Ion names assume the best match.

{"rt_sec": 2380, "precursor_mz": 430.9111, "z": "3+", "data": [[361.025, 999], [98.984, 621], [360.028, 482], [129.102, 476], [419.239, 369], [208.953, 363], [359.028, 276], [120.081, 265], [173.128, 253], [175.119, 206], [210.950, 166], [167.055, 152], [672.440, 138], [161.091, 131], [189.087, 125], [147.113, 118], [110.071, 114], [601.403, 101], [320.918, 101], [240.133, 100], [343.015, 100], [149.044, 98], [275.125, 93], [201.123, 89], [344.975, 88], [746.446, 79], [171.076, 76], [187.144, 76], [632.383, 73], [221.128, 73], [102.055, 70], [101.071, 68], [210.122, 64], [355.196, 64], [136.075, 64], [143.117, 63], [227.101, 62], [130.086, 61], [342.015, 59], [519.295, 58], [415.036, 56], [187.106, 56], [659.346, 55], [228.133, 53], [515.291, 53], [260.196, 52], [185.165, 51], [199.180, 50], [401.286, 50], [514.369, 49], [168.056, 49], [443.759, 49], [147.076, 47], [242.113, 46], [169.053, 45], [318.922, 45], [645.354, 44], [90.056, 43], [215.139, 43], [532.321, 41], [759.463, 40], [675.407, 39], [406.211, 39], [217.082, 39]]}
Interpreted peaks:
m/z 175.119: y1 +R
m/z 419.239: y3 +PF
m/z 210.122: y3²⁺
m/z 532.321: y4 +I
m/z 443.759: y7²⁺ +PEK
m/z 515.291: y4-NH3
m/z 240.133: b2-H2O
m/z 102.055: a1
m/z 120.081: imm(F)
Suggested sequence: EKFPEKIPFR [probable, 90%]
Theoretical neutral mass: 1289.7132 Da | Taxon: Homo sapiens | Measured neutral mass: 1289.711 Da
Probable second peptide in the scan: TSASIILR, charge 2, m/z 430.76; its peaks: b2 189.087, y3 401.286, y4 514.369, y5 601.403, y6 672.440

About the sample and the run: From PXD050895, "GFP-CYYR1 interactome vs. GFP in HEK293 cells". The analysed material came from Homo sapiens. Conditions of this sample: strain: HEK293; material: cell lysate; extract: GFP-Trap affinity pull-down. Enzymatic digestion was performed using trypsin. Fragmentation by HCD; spectra measured on Q Exactive HF-X.